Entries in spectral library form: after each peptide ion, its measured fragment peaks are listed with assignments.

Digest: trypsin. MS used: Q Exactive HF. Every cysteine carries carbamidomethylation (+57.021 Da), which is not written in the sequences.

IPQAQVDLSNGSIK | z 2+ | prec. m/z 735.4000
102.055	20
110.072	37
120.081	69
129.102	100 (y1-H2O)
136.076	84
147.113	53 (y1)
173.129	23
175.119	41
185.165	22
197.128	20
201.124	27
213.160	16
215.139	19
226.118	41
237.124	13
240.134	8
244.165	15
260.197	17 (y2)
293.114	5
297.155	21 (internal-PQA)
301.097	5
310.212	22
316.115	4
328.160	5 (internal-QAQ)
339.202	5 (b3)
350.230	4
355.197	5
390.208	5
404.250	4 (y4)
410.240	5 (b4)
425.215	6 (internal-PQAQ)
467.226	5
524.282	4 (internal-PQAQV)
538.298	5 (b5)
603.270	6
605.325	16 (y6)
639.313	5 (internal-PQAQVD)
658.363	6
664.336	5
670.845	6
678.860	34 (y13^2+)
718.401	6 (y7)
740.304	4
776.863	6
786.418	22
833.433	17 (y8)
840.498	7
844.407	5
866.488	5
868.427	5
893.416	6
915.461	16
932.502	19 (y9)
948.476	4
960.463	4
964.465	4
1044.503	18
1060.557	17 (y10)
1080.493	5
1131.603	26 (y11)
1143.576	13
1243.628	6
1259.660	5 (y12)
1260.656	11
ID confidence: 99%

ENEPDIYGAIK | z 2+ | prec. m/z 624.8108
101.071	18
102.055	47 (a1)
110.071	20
120.081	59
129.102	82 (y1-H2O)
136.076	100 (immonium Y)
147.113	43 (y1)
173.128	27
199.180	36
215.139	15
226.082	23 (b2-H2O)
242.149	10 (internal-GAI)
244.092	17 (b2)
249.160	17
260.196	10 (y2)
288.202	6
292.129	14
310.103	4
326.171	7 (internal-PDI)
331.234	2 (y3)
338.098	9
355.124	3 (b3-H2O)
363.166	4
373.136	2 (b3)
383.214	4
388.255	9 (y4)
405.212	3 (internal-IYGA)
417.245	3
438.745	9 (y8^2+)
460.252	1
461.237	4
478.274	1
551.319	12 (y5)
574.801	3
575.303	8
588.309	6
601.364	4
609.382	3
617.293	7 (internal-PDIYGA)
633.322	6
664.400	4 (y6)
701.392	3
738.424	3
745.407	2
748.345	6
770.385	3
772.428	5
779.427	4 (y7)
792.448	5
820.356	3
823.425	3
855.468	1
876.483	18 (y8)
885.489	3
898.477	1
911.409	10
919.457	3
937.428	4
956.532	9
987.505	3 (y9-H2O)
1005.511	3
1024.495	8
1048.513	1
1050.503	1
ID confidence: 99%